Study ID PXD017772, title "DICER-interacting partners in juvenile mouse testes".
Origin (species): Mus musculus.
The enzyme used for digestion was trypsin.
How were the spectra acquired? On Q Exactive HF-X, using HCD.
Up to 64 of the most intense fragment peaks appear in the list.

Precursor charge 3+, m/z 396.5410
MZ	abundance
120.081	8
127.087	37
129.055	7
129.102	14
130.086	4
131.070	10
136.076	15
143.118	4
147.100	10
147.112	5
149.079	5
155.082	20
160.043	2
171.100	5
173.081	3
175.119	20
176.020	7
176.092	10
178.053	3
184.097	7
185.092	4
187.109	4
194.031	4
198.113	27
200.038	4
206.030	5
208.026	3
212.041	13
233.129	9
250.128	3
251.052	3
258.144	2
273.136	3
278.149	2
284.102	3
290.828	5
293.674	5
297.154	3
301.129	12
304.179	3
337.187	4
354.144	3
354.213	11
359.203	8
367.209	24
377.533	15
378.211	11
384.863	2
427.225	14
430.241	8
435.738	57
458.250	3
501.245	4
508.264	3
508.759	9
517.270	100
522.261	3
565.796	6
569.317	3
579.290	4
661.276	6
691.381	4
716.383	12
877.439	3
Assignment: GPYHFRAPSR
Estimated confidence: 0.99
Other possibilities: none
Mods: none | Chemical formula: C54H78N18O13 | Share of listed intensity explained: 63% | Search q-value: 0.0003
Matched peaks: 175.119 is y1; 359.203 is y3; 430.241 is y4; 293.674 is y5^2+; 367.209 is y6^2+; 435.738 is y7^2+; 290.828 is y7^3+; 517.270 is y8^2+; 565.796 is y9^2+; 377.533 is y9^3+; 155.082 is b2; 171.100 is y3-H2O^2+; 569.317 is y5-NH3; 716.383 is y6-NH3; 427.225 is y7-NH3^2+; 508.264 is y8-H2O^2+; 508.759 is y8-NH3^2+; 127.087 is a2; 185.092 is int. PS; 273.136 is int. YH-CO; 301.129 is int. YH; 304.179 is int. FR; 120.081 is Imm-F; 136.076 is Imm-Y